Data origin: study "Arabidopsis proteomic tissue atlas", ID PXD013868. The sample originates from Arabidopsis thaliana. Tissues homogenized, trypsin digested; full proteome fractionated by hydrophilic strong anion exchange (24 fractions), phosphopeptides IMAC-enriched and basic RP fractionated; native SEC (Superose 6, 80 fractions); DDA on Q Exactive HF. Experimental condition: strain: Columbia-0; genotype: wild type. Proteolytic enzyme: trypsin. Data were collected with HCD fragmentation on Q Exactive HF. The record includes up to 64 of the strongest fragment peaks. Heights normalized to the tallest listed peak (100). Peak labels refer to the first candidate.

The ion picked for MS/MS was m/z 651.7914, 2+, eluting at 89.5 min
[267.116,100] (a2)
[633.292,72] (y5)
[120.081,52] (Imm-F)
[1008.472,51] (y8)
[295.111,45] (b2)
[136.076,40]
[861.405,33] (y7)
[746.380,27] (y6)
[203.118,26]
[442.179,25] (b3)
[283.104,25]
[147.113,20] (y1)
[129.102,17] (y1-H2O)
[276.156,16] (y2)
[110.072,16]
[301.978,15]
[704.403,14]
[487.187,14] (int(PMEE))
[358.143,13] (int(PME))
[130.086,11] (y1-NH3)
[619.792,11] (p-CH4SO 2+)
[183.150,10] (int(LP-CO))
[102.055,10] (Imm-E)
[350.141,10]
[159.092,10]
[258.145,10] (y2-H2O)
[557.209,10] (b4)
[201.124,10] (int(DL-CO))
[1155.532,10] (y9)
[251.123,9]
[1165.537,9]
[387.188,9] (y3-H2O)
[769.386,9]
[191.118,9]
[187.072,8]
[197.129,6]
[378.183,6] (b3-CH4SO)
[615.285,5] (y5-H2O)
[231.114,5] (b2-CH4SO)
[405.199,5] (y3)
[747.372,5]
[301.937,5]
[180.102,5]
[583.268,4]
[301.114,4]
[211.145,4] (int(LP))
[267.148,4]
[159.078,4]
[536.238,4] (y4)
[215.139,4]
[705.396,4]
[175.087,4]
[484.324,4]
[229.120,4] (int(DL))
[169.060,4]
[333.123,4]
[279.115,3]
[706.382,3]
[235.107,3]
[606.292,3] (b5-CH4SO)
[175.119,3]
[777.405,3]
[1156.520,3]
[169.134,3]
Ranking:
1) M[Oxidation]FFDLPMEEK (almost certain, 99%)
Modifications: oxidation on M1 | Monoisotopic mass: 1301.5672 Da | Matched intensity: 68% | Cleavages seen: 9 of 9 | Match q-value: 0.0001 | Observed mass: 1301.568 Da